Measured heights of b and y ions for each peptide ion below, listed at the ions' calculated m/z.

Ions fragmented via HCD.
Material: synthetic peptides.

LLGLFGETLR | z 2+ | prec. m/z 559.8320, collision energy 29
1005.573 <8%> (y9) / 892.489 <100%> (y8) / 835.467 <8%> (y7) / 722.383 <63%> (y6) / 575.315 <35%> (y5) / 544.349 <1%> (b5) / 518.293 <3%> (y4) / 503.290 <3%> (y9^2+) / 418.237 <1%> (y7^2+) / 397.281 <4%> (b4) /
389.251 <4%> (y3) / 361.695 <4%> (y6^2+) / 288.203 <1%> (y2) / 284.197 <31%> (b3) / 227.175 <24%> (b2) / 175.119 <3%> (y1)

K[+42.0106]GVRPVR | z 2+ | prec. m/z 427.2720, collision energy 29
679.425 <53%> (b6) / 483.304 <19%> (b4) / 371.240 <31%> (y3) / 342.219 <4%> (y6^2+) / 327.203 <12%> (b3) / 242.156 <3%> (b4^2+) / 228.134 <51%> (b2) / 175.119 <100%> (y1)

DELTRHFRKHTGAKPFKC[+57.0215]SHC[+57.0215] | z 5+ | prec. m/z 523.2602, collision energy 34
935.386 <7%> (y7) / 838.333 <4%> (y6) / 775.403 <6%> (b13^2+) / 766.396 <2%> (b19^3+) / 739.884 <2%> (b12^2+) / 691.265 <11%> (y5) / 684.041 <1%> (b17^3+) / 666.661 <3%> (y16^3+) / 646.797 <4%> (y11^2+) / 641.343 <2%> (b16^3+) /
620.975 <3%> (y15^3+) / 615.310 <3%> (b5) / 596.273 <7%> (y10^2+) / 592.320 <10%> (b9^2+) / 571.952 <1%> (y14^3+) / 567.763 <1%> (y9^2+) / 563.170 <23%> (y4) / 559.969 <13%> (b14^3+) / 532.244 <2%> (y8^2+) / 528.273 <2%> (b8^2+) /
517.271 <4%> (b13^3+) / 477.220 <2%> (y12^3+) / 474.585 <2%> (b11^3+) / 468.197 <24%> (y7^2+) / 431.534 <6%> (y11^3+) / 419.670 <2%> (y6^2+) / 403.139 <9%> (y3) / 397.851 <1%> (y10^3+) / 346.136 <4%> (y5^2+) / 316.107 <13%> (y2) /
282.089 <3%> (y4^2+) / 245.077 <28%> (b2) / 179.048 <100%> (y1)

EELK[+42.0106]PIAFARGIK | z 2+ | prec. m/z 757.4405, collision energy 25
1367.768 <4%> (b12) / 1255.788 <1%> (y11) / 972.599 <100%> (y9) / 875.546 <2%> (y8) / 762.462 <7%> (y7) / 692.919 <4%> (y12^2+) / 691.425 <5%> (y6) / 628.398 <16%> (y11^2+) / 571.856 <13%> (y10^2+) / 544.357 <3%> (y5) /
542.282 <17%> (b4) / 486.803 <6%> (y9^2+) / 372.177 <5%> (b3) / 317.218 <1%> (y3) / 259.092 <5%> (b2) / 147.113 <4%> (y1)

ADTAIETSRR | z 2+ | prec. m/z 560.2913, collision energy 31
945.464 <6%> (b9) / 648.342 <6%> (y5) / 524.773 <4%> (y9^2+) / 519.300 <4%> (y4) / 472.240 <3%> (b5) / 467.259 <100%> (y8^2+) / 416.735 <4%> (y7^2+) / 381.217 <3%> (y6^2+) / 359.156 <10%> (b4) / 288.119 <6%> (b3) /
187.071 <5%> (b2) / 175.119 <17%> (y1)

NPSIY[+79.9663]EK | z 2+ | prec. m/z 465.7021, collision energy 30
816.354 <10%> (y6) / 719.301 <64%> (y5) / 632.269 <53%> (y4) / 519.185 <100%> (y3) / 408.681 <88%> (y6^2+) / 299.135 <2%> (b3) / 276.155 <12%> (y2) / 212.103 <14%> (b2) / 147.113 <13%> (y1)

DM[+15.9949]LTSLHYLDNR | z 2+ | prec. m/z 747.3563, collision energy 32
1231.643 <14%> (y10) / 1205.551 <11%> (b10) / 1118.559 <41%> (y9) / 1090.524 <3%> (b9) / 1017.511 <43%> (y8) / 977.440 <5%> (b8) / 930.479 <20%> (y7) / 817.395 <64%> (y6) / 814.376 <8%> (b7) / 689.843 <6%> (y11^2+) /
680.336 <46%> (y5) / 677.317 <2%> (b6) / 616.325 <17%> (y10^2+) / 564.233 <2%> (b5) / 559.783 <16%> (y9^2+) / 517.273 <20%> (y4) / 509.259 <6%> (y8^2+) / 477.201 <9%> (b4) / 465.743 <3%> (y7^2+) / 409.201 <11%> (y6^2+) /
404.189 <13%> (y3) / 376.154 <15%> (b3) / 289.162 <100%> (y2) / 263.070 <59%> (b2) / 175.119 <9%> (y1)

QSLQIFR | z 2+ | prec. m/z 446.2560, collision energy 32
763.446 <49%> (y6) / 676.414 <79%> (y5) / 563.330 <95%> (y4) / 435.271 <100%> (y3) / 329.182 <20%> (b3) / 322.187 <78%> (y2) / 216.098 <7%> (b2) / 175.119 <52%> (y1)

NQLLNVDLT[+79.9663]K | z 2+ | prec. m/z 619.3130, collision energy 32
995.517 <46%> (y8) / 882.433 <48%> (y7) / 769.349 <29%> (y6) / 655.306 <10%> (y5) / 556.238 <13%> (y4) / 356.193 <51%> (b3) / 328.127 <5%> (y2) / 243.109 <100%> (b2) / 147.113 <21%> (y1)

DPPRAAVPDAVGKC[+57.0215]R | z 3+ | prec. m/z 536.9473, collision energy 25
707.383 <5%> (b7) / 619.334 <2%> (y5) / 537.278 <100%> (b5) / 520.266 <10%> (y4) / 495.754 <3%> (b10^2+) / 451.729 <14%> (y8^2+) / 345.689 <6%> (y6^2+) / 310.171 <2%> (y5^2+) / 260.637 <2%> (y4^2+)